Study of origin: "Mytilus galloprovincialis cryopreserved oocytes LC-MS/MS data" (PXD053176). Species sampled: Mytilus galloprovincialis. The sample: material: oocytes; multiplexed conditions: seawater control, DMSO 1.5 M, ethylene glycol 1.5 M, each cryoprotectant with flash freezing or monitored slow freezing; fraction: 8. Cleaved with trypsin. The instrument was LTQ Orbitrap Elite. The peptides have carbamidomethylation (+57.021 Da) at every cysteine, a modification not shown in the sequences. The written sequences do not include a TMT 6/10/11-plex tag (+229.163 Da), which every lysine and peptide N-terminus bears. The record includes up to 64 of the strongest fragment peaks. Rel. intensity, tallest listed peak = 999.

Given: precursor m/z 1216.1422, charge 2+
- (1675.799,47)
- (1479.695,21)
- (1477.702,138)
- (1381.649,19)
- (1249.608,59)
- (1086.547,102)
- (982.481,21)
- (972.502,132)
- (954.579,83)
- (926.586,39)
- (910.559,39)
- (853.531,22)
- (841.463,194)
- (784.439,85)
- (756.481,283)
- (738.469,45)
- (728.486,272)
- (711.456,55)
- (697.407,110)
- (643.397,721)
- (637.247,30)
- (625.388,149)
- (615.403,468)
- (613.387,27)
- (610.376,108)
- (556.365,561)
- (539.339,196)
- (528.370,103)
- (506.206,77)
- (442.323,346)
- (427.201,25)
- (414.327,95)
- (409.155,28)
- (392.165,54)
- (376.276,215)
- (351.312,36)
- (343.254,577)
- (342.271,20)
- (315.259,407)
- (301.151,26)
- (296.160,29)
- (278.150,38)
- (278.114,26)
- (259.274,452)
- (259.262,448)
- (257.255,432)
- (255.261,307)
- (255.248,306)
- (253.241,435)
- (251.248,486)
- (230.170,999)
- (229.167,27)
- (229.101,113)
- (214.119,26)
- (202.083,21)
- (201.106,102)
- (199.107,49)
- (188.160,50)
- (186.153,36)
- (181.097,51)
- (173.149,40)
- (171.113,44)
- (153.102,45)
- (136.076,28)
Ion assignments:
- y1, 376.28
- y2, 539.34
- y3, 610.38
- y4, 697.41
- y5, 784.44
- y6, 841.46
- y7, 972.50
- y8, 1086.55
- y9, 1249.61
- y11, 1477.70
- y13, 1675.80
- b1, 343.25
- b2, 442.32
- b3, 556.37
- b4, 643.40
- b5, 756.48
- b6, 853.53
- b7, 954.58
- b4-H2O, 625.39
- b5-H2O, 738.47
- a1, 315.26
- a2, 414.33
- a3, 528.37
- a4, 615.40
- a5, 728.49
- a7, 926.59
- PT-CO internal, 171.11
- PT-H2O internal, 181.10
- PT internal, 199.11
- PM-CO internal, 201.11
- NS internal, 202.08
- VN internal, 214.12
- PM internal, 229.10
- YN internal, 278.11
- PTP-H2O internal, 278.15
- PTP internal, 296.16
- VNS internal, 301.15
- PMY internal, 392.17
- MYN internal, 409.16
- PTPM internal, 427.20
- PMYN internal, 506.21
- PMYNM internal, 637.25
- Imm-Y, 136.08
- intact tag, 230.17
Match: LVNSLPTPMYNMGSSAYK
Posterior probability: 99%
Lower-ranked matches: -
Modified residues: only the fixed ones
Molecular formula: C103[13C]8H177N23[15N]2O31S2
Theoretical neutral mass: 2430.2693 Da
Share of listed intensity explained: 69%
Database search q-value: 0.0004